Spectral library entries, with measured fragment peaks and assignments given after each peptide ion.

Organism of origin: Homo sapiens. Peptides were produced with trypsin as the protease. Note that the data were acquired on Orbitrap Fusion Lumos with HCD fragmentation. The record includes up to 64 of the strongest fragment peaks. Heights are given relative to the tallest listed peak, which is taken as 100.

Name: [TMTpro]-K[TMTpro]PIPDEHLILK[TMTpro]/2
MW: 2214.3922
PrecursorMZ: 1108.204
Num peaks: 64
123.132 4
175.119 4
178.406 81
178.412 39
178.416 4
230.170 14
233.180 6
305.214 13 intact tag
374.214 6
388.288 12
451.320 41 y1
564.404 36 y2
580.370 4 b5^2
592.271 7 int PDEHL
677.488 29 y3
699.423 6
705.356 8 int PDEHLI
709.522 13 a1
713.422 24 b7^2
736.515 7
737.517 100 b1
755.966 4
769.963 21 b8^2
784.928 6
790.573 18 y4
802.408 8
818.440 5
826.505 13 b9^2
834.569 5 b2
883.047 5 b10^2
915.492 9
919.658 18 a3
927.630 16 y5
929.533 4
946.649 4
947.654 43 b3
956.103 4
956.603 5
1028.577 7
1038.665 3 y6-H2O
1056.674 25 y6
1086.071 6
1099.081 5
1099.199 7 prec-H2O^2
1099.571 9
1159.733 27 b5
1268.754 50 y8
1288.777 10 b6
1318.755 4
1324.775 3
1397.839 3 a7
1425.835 20 b7
1460.878 3 y10-H2O
1478.891 63 y10
1510.927 4 a8
1538.920 18 b8
1624.009 4 a9
1652.004 17 b9
1765.084 13 b10
1821.828 5
1841.957 5
1911.200 4
1983.230 3
1986.237 6
Confidence in the match: confident

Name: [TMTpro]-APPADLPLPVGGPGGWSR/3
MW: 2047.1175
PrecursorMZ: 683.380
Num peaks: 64
110.071 3
120.081 9
136.076 3
169.134 18 int PV-CO
175.119 4 y1
178.404 15
178.411 27
183.149 16 int LP-CO
197.128 5 int PV
211.144 6 int LP
230.170 3
237.156 2
254.150 3 int PVG
263.139 4
284.124 3 int PAD
285.683 2
305.214 4 intact tag
311.172 2 int PVGG
323.225 4
348.257 3 a1
375.249 2
376.252 43 b1
378.715 7
381.177 19 int PPAD
418.299 3
435.257 3
451.320 9
466.266 3
473.305 6 b2
485.249 16 y10^2
494.261 9 int PPADL
508.342 4
548.375 2
563.314 4
578.330 3
641.394 3 b4
651.375 4
659.326 7 y6
676.401 3
704.397 4
716.347 8 y7
727.377 3
729.433 2
750.753 2
755.418 3
756.339 3 y8-NH3
756.421 68 b5
773.368 38 y8
841.507 2 a6
868.503 2
869.504 43 b6
872.436 11 y9
917.483 4
951.479 3 y10-H2O
952.466 4 y10-NH3
969.489 100 y10
1022.514 2
1030.568 3
1051.646 2 a8
1079.642 5 b8
1082.572 7 y11
1179.625 25 y12
1292.699 2 y13
1821.969 2
Confidence in the match: confident

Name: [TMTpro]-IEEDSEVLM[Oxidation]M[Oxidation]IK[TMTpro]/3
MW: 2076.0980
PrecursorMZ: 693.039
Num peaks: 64
178.400 4
178.405 50
178.411 65
178.416 4
180.102 12
199.071 8 int SE-H2O
203.085 4
214.053 5
217.082 3 int SE
230.170 5
231.079 3
233.132 5 int LM[Oxidation]-CO
261.126 10 int LM[Oxidation]
295.077 10 int M[Oxidation]M[Oxidation]
305.214 7 intact tag
321.209 28
344.164 5
356.224 3 y3^2
390.304 4 a1
397.742 5 y4-CH4SO^2
408.162 8 int LM[Oxidation]M[Oxidation]
418.299 13 b1
429.741 7 y4^2
430.719 4
433.273 4
439.725 4
451.320 100 y1
454.284 6
495.241 18
504.247 9
508.336 4
525.344 5
526.347 12
529.350 4
532.361 3
547.342 13 b2
553.781 9
564.404 39 y2
574.387 3
631.305 3
644.369 14
647.442 15 y3-CH4SO
650.374 7
676.384 10 b3
711.440 23 y3
730.479 9
791.411 31 b4
794.477 15 y4-CH4SO
843.563 5
858.475 10 y4
860.431 12 b5-H2O
878.442 17 b5
907.560 8 y5-CH4SO
979.490 7 a6
989.475 12 b6-H2O
1007.485 92 b6
1036.456 4
1038.462 3
1078.558 6 a7
1088.545 4 b7-H2O
1106.554 45 b7
1150.544 4
1219.636 10 b8
1821.621 4
Confidence in the match: confident

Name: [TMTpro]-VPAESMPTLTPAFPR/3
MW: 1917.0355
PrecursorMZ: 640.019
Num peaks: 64
149.470 5
149.479 6
149.489 7
149.494 8
149.499 7
149.504 9
149.509 6
149.514 15
149.519 14
149.524 23
149.529 27
149.534 23
149.539 61
149.545 70
149.550 34
149.555 25
149.560 28
149.565 16
149.570 16
149.575 9
149.580 8
149.585 8
149.590 7
149.595 9
149.600 5
149.605 6
149.610 4
149.614 5
149.620 5
149.629 5
171.113 10 int PT-CO
178.408 41
181.097 13 int PT-H2O
199.107 12 int PT
255.145 8 y2-NH3
272.171 8 y2
294.168 5 y5^2
294.181 6
298.139 5 int PAE
367.161 8
376.288 11 a1
395.228 4
403.280 6
404.283 95 b1
413.240 8 int PTLT
451.320 4
500.285 5 y9^2
572.373 22 b3
587.330 55 y5
644.352 6
688.377 25 y6
701.415 28 b4
760.452 4 a5
770.437 29 b5-H2O
788.447 44 b5
801.461 23 y7
891.494 5 a6
901.478 7 b6-H2O
902.508 23 y8
912.493 8
919.487 21 b6
955.535 6
981.550 14 y9-H2O
999.561 100 y9
Confidence in the match: confident